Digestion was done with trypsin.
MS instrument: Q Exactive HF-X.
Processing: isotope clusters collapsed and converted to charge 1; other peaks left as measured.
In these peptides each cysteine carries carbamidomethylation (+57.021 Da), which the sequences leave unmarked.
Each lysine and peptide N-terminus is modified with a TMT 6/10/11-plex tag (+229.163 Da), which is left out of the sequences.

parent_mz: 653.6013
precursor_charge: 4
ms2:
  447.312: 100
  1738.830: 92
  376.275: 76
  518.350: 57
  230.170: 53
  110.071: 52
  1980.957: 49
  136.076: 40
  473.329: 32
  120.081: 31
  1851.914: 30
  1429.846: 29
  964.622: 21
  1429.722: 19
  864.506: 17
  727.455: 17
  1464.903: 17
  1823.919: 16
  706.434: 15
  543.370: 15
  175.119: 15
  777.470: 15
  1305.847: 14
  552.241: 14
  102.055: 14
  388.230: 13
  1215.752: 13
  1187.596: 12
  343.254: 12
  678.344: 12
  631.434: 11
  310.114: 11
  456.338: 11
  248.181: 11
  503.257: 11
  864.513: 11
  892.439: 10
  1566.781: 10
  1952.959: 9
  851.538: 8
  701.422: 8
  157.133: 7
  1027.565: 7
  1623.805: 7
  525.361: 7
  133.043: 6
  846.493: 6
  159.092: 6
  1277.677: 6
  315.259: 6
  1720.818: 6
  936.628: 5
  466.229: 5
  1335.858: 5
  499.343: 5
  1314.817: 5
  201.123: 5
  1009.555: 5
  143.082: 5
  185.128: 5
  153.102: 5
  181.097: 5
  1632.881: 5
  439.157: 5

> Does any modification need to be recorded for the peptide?
The answer is no.

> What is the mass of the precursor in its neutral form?
Using (m/z − 1.00728) × 4, the mass is 2610.376 Da.

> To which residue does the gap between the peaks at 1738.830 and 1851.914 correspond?
The two peaks differ by 113.084; this matches leucine or isoleucine (L/I), residue mass 113.084.

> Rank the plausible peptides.
LLSYASYCIEHGDLELAAK (high)

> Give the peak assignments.
102.055 is immonium E, 110.071 is immonium H, 133.043 is immonium C(cam), 136.076 is immonium Y, 143.082 is internal AA, 157.133 is internal LA-CO, 185.128 is internal LA, 201.123 is internal LS, 230.170 is intact tag, 310.114 is internal HGD, 315.259 is a1, 343.254 is b1, 376.275 is y1, 439.157 is internal EHGD, 447.312 is y2, 456.338 is b2, 518.350 is y3, 525.361 is b3-H2O, 543.370 is b3, 631.434 is y4, 706.434 is b4, 777.470 is b5, 846.493 is b6-H2O, 864.506 is b6, 1009.555 is b7-H2O, 1027.565 is b7, 1187.596 is b8, 1429.722 is b10, 1566.781 is b11, 1623.805 is b12, 1720.818 is b13-H2O, 1738.830 is b13, 1823.919 is a14, 1851.914 is b14, 1952.959 is a15, 1980.957 is b15